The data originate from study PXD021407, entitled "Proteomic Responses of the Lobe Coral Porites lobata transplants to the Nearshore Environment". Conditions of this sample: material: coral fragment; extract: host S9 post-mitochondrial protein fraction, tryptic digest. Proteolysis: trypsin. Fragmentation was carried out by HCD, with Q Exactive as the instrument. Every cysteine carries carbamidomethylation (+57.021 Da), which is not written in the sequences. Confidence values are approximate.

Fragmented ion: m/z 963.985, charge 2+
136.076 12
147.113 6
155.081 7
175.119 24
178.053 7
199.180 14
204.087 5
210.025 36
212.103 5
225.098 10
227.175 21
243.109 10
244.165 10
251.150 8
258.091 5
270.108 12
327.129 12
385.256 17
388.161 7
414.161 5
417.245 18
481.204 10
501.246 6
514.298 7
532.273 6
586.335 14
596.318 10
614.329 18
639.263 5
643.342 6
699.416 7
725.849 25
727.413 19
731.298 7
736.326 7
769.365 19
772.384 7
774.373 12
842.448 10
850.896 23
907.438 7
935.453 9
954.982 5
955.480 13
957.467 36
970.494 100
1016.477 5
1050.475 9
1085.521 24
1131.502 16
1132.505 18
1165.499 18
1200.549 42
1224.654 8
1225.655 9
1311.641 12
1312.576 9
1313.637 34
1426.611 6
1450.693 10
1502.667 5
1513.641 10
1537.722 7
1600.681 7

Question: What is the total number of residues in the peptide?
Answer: 16 residues.

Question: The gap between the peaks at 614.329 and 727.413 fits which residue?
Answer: The step is 113.084; leucine or isoleucine (L/I) has residue mass 113.084 and matches it.

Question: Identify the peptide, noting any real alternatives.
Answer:
- ILYSHLDDPVNQDIER: 99%

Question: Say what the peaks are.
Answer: imm(Y) 136.08 | y1 175.12 | a2 199.18 | internal-SH 225.10 | b2 227.18 | internal-NQ 243.11 | internal-HL 251.15 | internal-YSH 388.16 | y3 417.25 | internal-HLDD 481.20 | internal-LYSH 501.25 | y4 532.27 | a5 586.34 | b5-H2O 596.32 | b5 614.33 | a6 699.42 | y12++ 725.85 | b6 727.41 | y13++ 769.37 | y6 774.37 | y14++ 850.90 | y15++ 907.44 | prec-H2O++ 954.98 | b8 957.47 | y8 970.49 | y9 1085.52 | y10 1200.55 | y11 1313.64 | y12 1450.69 | y13 1537.72